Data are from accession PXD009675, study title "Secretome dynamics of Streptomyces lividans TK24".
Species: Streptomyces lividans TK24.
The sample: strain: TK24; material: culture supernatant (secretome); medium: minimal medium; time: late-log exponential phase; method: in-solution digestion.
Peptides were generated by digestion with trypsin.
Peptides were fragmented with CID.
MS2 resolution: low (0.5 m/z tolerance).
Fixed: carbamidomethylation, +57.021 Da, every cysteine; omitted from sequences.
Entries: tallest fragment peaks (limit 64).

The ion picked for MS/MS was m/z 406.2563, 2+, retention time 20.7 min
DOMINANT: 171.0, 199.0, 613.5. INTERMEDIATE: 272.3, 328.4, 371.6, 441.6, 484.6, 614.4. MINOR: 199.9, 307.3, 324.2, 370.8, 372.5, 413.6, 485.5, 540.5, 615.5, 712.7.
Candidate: VVELVPR [medium, 70%] or VVEIVPR [very low, 30%]
Leucine and isoleucine cannot be told apart here.
Neutral mass: 810.498 Da
Marked peaks under the best match: {"199.0": "b2", "272.3": "y2", "328.4": "b3", "371.6": "y3", "372.5": "y3 13C", "441.6": "b4", "484.6": "y4", "485.5": "y4 13C", "540.5": "b5", "613.5": "y5", "614.4": "y5 13C"}